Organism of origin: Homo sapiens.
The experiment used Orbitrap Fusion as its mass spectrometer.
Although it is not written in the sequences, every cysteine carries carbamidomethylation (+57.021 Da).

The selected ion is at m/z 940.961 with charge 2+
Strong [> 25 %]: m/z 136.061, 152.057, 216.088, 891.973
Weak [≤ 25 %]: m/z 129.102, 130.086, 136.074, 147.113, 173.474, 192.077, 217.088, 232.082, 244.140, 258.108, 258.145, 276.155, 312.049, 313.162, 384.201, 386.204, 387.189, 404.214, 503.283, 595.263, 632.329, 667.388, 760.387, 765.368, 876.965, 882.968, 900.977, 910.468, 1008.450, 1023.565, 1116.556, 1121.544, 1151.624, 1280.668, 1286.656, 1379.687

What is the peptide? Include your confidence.
RSS[Phospho]AIGIENIQEVQEK (confidence 0.85); or RS[Phospho]SAIGIENIQEVQEK (confidence 0.15)

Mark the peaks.
- 891.97: p-H3PO4(2+)
- 387.19: y3-NH3
- 503.28: y4
- 386.20: y3-H2O
- 404.21: y3
- 276.16: y2
- 258.15: y2-H2O
- 258.11: internal-QE
- 595.26: b5
- 313.16: b3-H3PO4
- 384.20: b4-H3PO4
- 1280.67: b12-H3PO4
- 129.10: y1-H2O
- 632.33: y5
- 1023.57: b10-H3PO4
- 244.14: b2
- 1121.54: b10
- 1008.45: b9
- 765.37: b7
- 1116.56: y9
- 147.11: y1
- 667.39: b7-H3PO4
- 760.39: y6
- 1286.66: y11
- 130.09: y1-NH3
- 1151.62: b11-H3PO4
- 910.47: b9-H3PO4

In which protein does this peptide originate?
Rap1 GTPase-activating protein 1 (RAP1GAP, P47736), residues 497 to 512.